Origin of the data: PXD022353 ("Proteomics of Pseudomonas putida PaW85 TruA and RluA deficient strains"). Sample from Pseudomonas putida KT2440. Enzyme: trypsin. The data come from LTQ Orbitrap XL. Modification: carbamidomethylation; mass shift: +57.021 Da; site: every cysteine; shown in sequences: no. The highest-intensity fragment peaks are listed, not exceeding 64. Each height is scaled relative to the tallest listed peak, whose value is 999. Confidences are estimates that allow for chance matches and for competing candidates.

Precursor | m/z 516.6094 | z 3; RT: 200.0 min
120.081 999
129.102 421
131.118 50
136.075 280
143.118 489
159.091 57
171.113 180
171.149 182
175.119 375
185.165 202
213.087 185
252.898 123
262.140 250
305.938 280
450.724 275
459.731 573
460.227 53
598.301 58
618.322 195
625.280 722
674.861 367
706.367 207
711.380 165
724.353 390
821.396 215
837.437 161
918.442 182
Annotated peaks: immonium F = 120.08, y1-H2O = 129.10, a2 = 143.12, b2 = 171.11, y2 = 262.14, b6 = 598.30, y5 = 625.28, b7 = 711.38, y6 = 724.35, y7 = 837.44
Call: AVLCPGLLVSFEDK - 90%
Mods: only the fixed ones; Molecular formula: C70H114N16O21S; Theoretical neutral mass: 1546.8065 Da; Explained intensity: 50%; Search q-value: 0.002; Protein match: DNA topoisomerase 4 subunit B (parE, Q88DB2); Residues: 196-209; Neutral mass: 1546.806 Da; Residues the ladder does not order: A1-V2, L3-G6, S10-E12, D13-K14